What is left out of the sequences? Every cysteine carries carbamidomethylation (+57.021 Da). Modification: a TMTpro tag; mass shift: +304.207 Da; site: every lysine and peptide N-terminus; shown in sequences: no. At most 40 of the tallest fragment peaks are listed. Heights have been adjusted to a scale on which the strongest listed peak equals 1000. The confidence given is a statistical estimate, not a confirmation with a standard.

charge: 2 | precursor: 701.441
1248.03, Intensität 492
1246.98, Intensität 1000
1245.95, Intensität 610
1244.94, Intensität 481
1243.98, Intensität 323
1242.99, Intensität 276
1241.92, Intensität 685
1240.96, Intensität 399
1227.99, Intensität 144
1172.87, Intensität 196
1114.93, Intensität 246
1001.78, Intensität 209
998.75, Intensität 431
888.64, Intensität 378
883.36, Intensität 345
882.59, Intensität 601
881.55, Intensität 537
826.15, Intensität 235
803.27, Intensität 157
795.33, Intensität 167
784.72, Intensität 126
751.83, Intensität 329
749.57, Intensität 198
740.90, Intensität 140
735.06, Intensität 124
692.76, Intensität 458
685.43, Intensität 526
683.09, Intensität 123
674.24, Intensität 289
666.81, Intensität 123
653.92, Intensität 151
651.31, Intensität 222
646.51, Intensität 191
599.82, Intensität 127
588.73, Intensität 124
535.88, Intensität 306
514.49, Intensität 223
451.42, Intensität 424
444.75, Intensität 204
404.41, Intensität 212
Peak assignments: 514.49 y4 | 998.75 y8 | 404.41 b1 | 646.51 b3 | 888.64 b5 | 1001.78 b6 | 1114.93 b7 | 1227.99 b8 | 692.76 p-H2O^2
Assignment: VNQLELILR (confidence 90%)
Modified residues: only the fixed ones
Chemical formula: C57[13C]7H113N15[15N]2O17
Theoretical neutral mass: 1400.8676 Da
Matched intensity: 20%
Cleavages seen: 6 of 8
Taxon: Homo sapiens
Residues the ladder does not order: N2-Q3, L4-E5

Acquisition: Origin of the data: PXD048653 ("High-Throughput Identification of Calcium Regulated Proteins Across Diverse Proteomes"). The sample originates from Homo sapiens. Sample conditions: strain: HEK293T; material: cell lysate, soluble fraction after heating; treatment: thermal gradient 42-62 °C (PISA). The digest was prepared with trypsin. The instrument was Orbitrap Eclipse, and the fragmentation method was CID. MS2 resolution: low (0.5 m/z tolerance).